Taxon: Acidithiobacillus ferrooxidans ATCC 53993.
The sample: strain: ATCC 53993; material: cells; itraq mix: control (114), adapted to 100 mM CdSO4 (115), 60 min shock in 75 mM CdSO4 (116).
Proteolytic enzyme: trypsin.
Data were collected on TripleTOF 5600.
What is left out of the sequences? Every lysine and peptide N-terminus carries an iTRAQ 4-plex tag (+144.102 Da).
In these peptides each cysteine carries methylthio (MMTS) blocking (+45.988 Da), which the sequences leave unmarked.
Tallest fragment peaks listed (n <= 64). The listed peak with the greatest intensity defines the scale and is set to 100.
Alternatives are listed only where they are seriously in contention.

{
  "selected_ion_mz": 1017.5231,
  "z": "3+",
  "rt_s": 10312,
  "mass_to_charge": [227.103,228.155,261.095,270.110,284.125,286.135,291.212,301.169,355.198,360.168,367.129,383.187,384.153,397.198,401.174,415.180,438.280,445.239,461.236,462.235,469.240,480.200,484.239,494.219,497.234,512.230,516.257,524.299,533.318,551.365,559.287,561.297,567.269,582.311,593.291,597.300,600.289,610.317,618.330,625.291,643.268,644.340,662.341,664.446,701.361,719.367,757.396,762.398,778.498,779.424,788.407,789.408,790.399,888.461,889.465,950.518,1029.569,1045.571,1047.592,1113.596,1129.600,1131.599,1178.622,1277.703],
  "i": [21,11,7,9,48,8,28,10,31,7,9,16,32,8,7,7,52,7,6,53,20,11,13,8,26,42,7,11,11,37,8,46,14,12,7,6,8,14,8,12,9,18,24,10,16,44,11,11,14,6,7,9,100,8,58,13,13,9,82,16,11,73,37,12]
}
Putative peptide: TTDVTGAVELPEGVEMVMPGDNILFK - 99%
PTMs: only the fixed ones; Calculated mass: 3049.5595 Da; Mass error: -4.0 ppm; Measured neutral mass: 3049.547 Da
Annotation:
291.21: y1+ +K
438.28: y2+ +F
551.37: y3+ +L
664.45: y4+ +I
778.50: y5+ +N
1047.59: y8+ +PGD
524.30: y8++
1178.62: y9+ +M
1277.70: y10+ +V
462.24: b3+ +TTD
561.30: b4+ +V
662.34: b5+ +T
719.37: b6+ +G
790.40: b7+ +A
889.47: b8+ +V
1131.60: b10+ +EL
1029.57: y8-H2O+
644.34: b5-H2O+
701.36: b6-H2O+
1113.60: b10-H2O+
227.10: internal PE
284.13: internal PEG
384.15: internal PGDN
415.18: internal EGVE
497.23: internal PGDNI
512.23: internal PEGVE
610.32: internal PGDNIL